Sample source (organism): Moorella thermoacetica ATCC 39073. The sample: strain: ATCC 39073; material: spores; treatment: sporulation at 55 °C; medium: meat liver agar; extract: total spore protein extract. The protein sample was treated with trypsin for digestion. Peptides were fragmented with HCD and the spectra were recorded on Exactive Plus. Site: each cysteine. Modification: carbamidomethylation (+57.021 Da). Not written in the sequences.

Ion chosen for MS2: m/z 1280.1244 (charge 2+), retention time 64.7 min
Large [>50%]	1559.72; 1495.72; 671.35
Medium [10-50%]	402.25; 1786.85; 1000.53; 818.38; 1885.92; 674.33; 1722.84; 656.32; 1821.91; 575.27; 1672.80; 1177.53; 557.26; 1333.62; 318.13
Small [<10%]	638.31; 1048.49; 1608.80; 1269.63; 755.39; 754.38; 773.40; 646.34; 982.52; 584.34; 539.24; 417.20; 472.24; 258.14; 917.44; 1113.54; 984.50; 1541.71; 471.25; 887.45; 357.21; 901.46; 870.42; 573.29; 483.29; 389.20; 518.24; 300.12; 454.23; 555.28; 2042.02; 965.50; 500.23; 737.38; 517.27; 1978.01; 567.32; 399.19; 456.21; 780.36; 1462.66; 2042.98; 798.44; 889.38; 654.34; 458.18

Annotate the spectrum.
y3+ = 402.25 | y4+ = 517.27 | y6+ = 671.35 | y7+ = 818.38 | y8+ = 917.44 | y9+ = 1048.49 | y10+ = 1177.53 | y12+ = 1333.62 | y13+ = 1462.66 | y14+ = 1559.72 | y14++ = 780.36 | y15+ = 1672.80 | y16+ = 1786.85 | y17+ = 1885.92 | b3+ = 318.13 | b4+ = 417.20 | b5+ = 518.24 | b6+ = 575.27 | b7+ = 674.33 | b8+ = 773.40 | b9+ = 887.45 | b10+ = 1000.53 | b20+ = 2042.98 | y7-CH4SO+ = 754.38 | y10-CH4SO+ = 1113.54 | y12-CH4SO+ = 1269.63 | y14-CH4SO+ = 1495.72 | y14-H2O+ = 1541.71 | y15-CH4SO+ = 1608.80 | y16-CH4SO+ = 1722.84 | y17-CH4SO+ = 1821.91 | y19-CH4SO+ = 1978.01 | b3-H2O+ = 300.12 | b4-H2O+ = 399.19 | b5-H2O+ = 500.23 | b6-H2O+ = 557.26 | b7-H2O+ = 656.32 | b8-H2O+ = 755.39 | b9-NH3+ = 870.42 | b10-H2O+ = 982.52 | a4+ = 389.20 | a7+ = 646.34 | int VTG = 258.14 | int VTGV = 357.21 | int NLPE = 454.23

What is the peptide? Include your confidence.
{"TTDVTGVVNLPEGVEMVM[Oxidation]PGDNIR": "98%"}